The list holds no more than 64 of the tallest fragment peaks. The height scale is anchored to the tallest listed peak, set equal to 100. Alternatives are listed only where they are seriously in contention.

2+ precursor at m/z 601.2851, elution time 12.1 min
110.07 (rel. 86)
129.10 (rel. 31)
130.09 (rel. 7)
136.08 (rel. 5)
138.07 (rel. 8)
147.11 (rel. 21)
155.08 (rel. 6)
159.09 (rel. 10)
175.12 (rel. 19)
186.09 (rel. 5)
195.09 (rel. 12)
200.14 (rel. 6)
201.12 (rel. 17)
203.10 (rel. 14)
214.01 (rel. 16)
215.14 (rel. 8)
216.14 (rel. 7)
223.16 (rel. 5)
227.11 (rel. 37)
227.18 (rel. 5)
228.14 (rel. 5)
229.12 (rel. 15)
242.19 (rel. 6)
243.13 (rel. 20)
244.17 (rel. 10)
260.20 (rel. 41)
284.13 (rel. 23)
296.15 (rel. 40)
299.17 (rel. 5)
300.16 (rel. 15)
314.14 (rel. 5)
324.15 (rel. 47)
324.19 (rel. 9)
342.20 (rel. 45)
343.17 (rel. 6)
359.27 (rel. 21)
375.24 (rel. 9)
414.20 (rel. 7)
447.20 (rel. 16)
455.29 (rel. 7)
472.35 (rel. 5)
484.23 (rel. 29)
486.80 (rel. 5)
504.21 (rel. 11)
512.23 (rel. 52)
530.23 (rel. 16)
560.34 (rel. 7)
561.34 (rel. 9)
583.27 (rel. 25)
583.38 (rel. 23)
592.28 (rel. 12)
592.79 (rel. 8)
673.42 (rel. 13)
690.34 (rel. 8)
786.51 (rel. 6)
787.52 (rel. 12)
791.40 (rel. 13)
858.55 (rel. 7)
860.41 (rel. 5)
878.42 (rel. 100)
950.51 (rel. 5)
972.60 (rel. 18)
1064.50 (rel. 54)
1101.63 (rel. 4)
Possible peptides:
1) HWSTGEETVR, 0.99
Share of listed intensity explained: 45%
Bonds covered: 6 of 9
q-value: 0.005
Source protein: NOC2-like nucleolar-associated transcriptional repressor (noc2l, F1QFC4)
Residues: 299-308
Precursor neutral mass: 1200.556 Da
Matched peaks: 878.42 -> y8 | 110.07 -> H immonium | 1064.50 -> y9 | 512.23 -> b4 | 324.15 -> b2 | 296.15 -> a2 | 484.23 -> a4 | 175.12 -> y1 | 201.12 -> internal TV | 791.40 -> y7 | 592.28 -> precursor-H2O^2 | 159.09 -> W immonium | 375.24 -> y3 | 690.34 -> y6 | 860.41 -> y8-H2O

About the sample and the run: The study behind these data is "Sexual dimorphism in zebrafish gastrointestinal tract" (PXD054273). Species: Danio rerio. Sample conditions: material: gastrointestinal tract. The protease used was trypsin. Run on Q Exactive HF, fragmented with HCD.